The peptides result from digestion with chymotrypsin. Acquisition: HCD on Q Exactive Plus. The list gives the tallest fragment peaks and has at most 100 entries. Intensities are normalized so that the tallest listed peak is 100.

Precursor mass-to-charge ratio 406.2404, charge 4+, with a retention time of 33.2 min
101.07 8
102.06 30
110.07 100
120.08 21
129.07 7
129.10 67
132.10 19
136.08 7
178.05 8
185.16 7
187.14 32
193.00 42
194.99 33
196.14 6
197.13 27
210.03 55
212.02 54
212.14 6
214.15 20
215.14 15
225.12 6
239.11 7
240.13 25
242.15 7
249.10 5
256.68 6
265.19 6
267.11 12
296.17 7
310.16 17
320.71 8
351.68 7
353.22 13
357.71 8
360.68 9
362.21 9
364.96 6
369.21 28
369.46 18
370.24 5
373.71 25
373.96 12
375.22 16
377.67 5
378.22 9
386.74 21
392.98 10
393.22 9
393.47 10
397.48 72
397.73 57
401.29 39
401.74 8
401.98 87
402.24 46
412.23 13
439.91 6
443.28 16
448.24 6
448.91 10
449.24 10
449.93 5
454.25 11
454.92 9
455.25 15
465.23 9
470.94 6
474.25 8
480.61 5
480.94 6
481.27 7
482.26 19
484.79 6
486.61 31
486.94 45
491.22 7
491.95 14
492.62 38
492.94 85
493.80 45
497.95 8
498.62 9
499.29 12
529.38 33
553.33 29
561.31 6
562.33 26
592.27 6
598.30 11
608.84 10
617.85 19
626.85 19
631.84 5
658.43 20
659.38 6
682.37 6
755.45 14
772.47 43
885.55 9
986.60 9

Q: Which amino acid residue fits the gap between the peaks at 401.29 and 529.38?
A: A gap of 128.09 fits lysine (K), residue mass 128.09.

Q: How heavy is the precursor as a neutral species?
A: Multiplying (m/z − 1.00728) by 4 gives a neutral mass of 1620.932 Da.

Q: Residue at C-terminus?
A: Leucine or isoleucine, written L/I.

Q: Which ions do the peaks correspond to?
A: 132.10: y1 +L | 401.29: y3 +RI | 529.38: y4 +K | 265.19: y4(2+) | 658.43: y5 +E | 772.47: y6 +N | 386.74: y6(2+) | 885.55: y7 +L | 443.28: y7(2+) | 986.60: y8 +T | 493.80: y8(2+) | 562.33: y9(2+) +H | 375.22: y9(3+) | 626.85: y10(2+) +E | 498.62: y12(3+) +QI | 370.24: b3 +KQI | 499.29: b4 +E | 256.68: y4-17(2+) | 320.71: y5-18(2+) | 755.45: y6-17 | 378.22: y6-17(2+) | 484.79: y8-18(2+) | 553.33: y9-18(2+) | 617.85: y10-18(2+) | 240.13: b2-17 | 120.08: b2-18(2+) | 353.22: b3-17 | 482.26: b4-17 | 310.16: b5-17(2+) | 360.68: b6-17(2+) | 474.25: b8-17(2+) | 401.74: parent-18(4+) | 401.98: parent-17(4+) | 101.07: Q immonium | 102.06: E immonium | 110.07: H immonium | 402.24: parent-17(4+) M+1

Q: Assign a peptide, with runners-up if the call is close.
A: KQIEHTLNEKRIL (confidence 99%)

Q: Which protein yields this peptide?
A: cAMP-dependent protein kinase catalytic subunit alpha (PRKACA, P17612), residues 84 to 96; number of other genes with the same peptide: 1.